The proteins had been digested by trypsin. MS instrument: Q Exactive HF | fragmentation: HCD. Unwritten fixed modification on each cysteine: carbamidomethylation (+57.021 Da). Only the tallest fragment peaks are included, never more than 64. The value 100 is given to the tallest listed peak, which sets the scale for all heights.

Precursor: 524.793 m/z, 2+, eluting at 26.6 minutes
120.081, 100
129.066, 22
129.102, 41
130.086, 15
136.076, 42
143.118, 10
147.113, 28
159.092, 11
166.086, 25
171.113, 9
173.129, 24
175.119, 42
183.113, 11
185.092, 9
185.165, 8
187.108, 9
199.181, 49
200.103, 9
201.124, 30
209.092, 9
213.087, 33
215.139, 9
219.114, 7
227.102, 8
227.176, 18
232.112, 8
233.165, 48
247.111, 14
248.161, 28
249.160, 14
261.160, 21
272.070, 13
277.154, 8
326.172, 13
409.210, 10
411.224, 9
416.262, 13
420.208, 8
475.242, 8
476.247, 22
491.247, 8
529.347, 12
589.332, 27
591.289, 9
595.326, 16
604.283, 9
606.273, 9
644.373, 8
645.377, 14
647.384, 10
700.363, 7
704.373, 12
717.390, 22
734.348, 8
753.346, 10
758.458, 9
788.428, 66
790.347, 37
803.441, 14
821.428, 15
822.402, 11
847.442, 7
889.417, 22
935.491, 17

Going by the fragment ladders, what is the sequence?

The neutral mass calculated from the precursor m/z 524.793 and charge 2+ is 1047.571 Da.

y-ion series, C-terminus onward, starting at 19.018 (water plus a proton):
y1 175.119: +156.101 = R
y ion 476.247: +301.128 = a gap that this step does not resolve
y ion 589.332: +113.085 = L/I
y ion 717.390: +128.058 = Q
y ion 788.428: +71.038 = A
y ion 935.491: +147.063 = F
Last y ion to whole peptide (MH+): 113.09 = L/I

We read the b series from the N-terminus, starting from a proton (1.007):
b2 261.160: +260.153 = a gap consistent with F + L/I
b ion 644.373: +383.213 = a gap that this step does not resolve
Step from the last b ion to MH+ less water: 386.20 = a gap that this step does not resolve

b 644.373 plus y 476.247 differs from the neutral mass plus two protons by 71.03 = A
b 644.373 plus y 175.119 differs from the neutral mass plus two protons by 230.09 = a gap consistent with E + T, or M + V

Together the steps give LFAQLA[230.09 Da]R, with each open stretch written as its mass. Any L could be I.

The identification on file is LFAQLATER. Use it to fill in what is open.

The gap of 230.09 is TE, calculated 230.090.
Total: 1047.571 Da calculated, 1047.571 Da from the precursor.

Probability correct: 99%
Assigned peaks: imm. F (120.081), y1 (175.119), a2 (233.165), b2 (261.160), y4 (476.247), y5 (589.332), b6 (644.373), y6-NH3 (700.363), y6 (717.390), y7 (788.428), y8 (935.491)
Probable co-eluting peptide: KVFGYPEFDASGEK (3+, m/z 525.26): y1 (147.113), y4 (420.208), y5 (491.247), b5 (595.326), y6 (606.273), y7 (753.346)